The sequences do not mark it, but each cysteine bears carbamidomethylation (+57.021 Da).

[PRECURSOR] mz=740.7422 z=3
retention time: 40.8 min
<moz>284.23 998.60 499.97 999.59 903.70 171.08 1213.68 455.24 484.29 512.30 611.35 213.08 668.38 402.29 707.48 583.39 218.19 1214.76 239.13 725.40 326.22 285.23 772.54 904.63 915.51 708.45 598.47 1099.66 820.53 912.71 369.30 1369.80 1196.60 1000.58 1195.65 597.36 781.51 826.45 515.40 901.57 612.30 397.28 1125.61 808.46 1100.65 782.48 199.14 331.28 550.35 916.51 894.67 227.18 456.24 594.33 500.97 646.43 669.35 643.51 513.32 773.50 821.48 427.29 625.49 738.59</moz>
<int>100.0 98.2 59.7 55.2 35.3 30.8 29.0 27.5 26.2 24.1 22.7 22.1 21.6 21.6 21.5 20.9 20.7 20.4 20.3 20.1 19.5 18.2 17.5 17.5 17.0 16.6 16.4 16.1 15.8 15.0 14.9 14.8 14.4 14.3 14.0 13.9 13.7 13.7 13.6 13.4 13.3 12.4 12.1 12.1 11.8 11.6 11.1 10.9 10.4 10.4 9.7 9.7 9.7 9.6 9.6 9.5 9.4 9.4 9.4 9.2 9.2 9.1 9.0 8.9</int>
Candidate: GLLLPDLEGVNTPEEQIAIAK
Reliability: firm, 99%
Molecular formula: C99H166N24O33 | Calculated mass: 2219.2049 Da | Measured neutral mass: 2219.205 Da | Order not shown by the fragments: G1-L2, P5-E8, G9-V10, A20-K21
Ion assignments: b3+ at 284.23 | y9+ at 998.60 | y9++ at 499.97 | y9+ 13C at 999.59 | y17-H2O++ at 903.70 | b2+ at 171.08 | y11+ at 1213.68 | y4+ at 402.29 | y2+ at 218.19 | y11+ 13C at 1214.76 | y7+ at 772.54 | y11-H2O++ at 598.47 | y10+ at 1099.66 | y17++ at 912.71 | a4+ at 369.30 | y13+ at 1369.80 | y11-NH3+ at 1196.60 | y11-H2O+ at 1195.65 | y5+ at 515.40 | y8+ at 901.57 | b4+ at 397.28 | y10+ 13C at 1100.65 | y3+ at 331.28 | y10++ at 550.35 | y6+ at 643.51 | y7+ 13C at 773.50

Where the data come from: Sample details: organism: enrichment culture (Acetobacterium wieringae and Comamonas sp.); material: cells; medium: H2/bicarbonate minimal medium; treatment: isoprene; time: 10 days. Enzyme used for proteolysis: trypsin. For these measurements the instrument was Orbitrap Fusion Lumos and fragmentation was done by HCD. Fragments were measured at unit resolution, so match them within 0.5 m/z.